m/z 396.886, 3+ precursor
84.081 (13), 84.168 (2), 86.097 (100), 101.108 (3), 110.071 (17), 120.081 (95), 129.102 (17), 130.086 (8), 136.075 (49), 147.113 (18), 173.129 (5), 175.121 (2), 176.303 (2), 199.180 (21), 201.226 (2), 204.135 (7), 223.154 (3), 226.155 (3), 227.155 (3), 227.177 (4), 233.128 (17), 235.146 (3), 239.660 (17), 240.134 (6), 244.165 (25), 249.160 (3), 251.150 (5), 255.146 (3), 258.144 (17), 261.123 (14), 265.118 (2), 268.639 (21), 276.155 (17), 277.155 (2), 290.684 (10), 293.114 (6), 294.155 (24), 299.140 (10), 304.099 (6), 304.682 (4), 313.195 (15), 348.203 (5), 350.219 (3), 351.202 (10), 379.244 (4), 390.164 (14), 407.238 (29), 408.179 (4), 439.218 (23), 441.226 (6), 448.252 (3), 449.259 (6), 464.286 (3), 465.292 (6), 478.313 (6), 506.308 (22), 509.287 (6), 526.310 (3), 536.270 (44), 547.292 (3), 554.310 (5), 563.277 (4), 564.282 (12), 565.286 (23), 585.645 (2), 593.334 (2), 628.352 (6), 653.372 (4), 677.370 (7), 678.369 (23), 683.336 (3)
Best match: GVHLVFPYEK
Estimated probability: 99%
Mods: none; Matched intensity: 67%
Fragment assignments: 86.10 (imm. L/I); 120.08 (imm. F); 136.08 (imm. Y); 536.27 (y4); 407.24 (b4); 294.16 (b3); 439.22 (y3); 506.31 (b5); 268.64 (y4++); 147.11 (y1); 233.13 (internal-PY-CO); 258.14 (y2-H2O); 110.07 (imm. H); 276.16 (y2); 129.10 (a2); 261.12 (internal-PY); 390.16 (internal-PYE); 84.08 (imm. K-NH3); 130.09 (y1-NH3); 478.31 (a5); 293.11 (internal-YE); 251.15 (internal-HL); 379.24 (a4); 653.37 (b6); 223.15 (internal-HL-CO); 683.34 (y5); 350.22 (internal-VHL); 448.25 (y7++); 101.11 (imm. K); 265.12 (internal-YE-CO)

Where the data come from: Biological source: Maribacter sp. MAR_2009_72. The protein sample was treated with trypsin for digestion. Fragmentation was carried out by HCD, with Q Exactive HF as the instrument.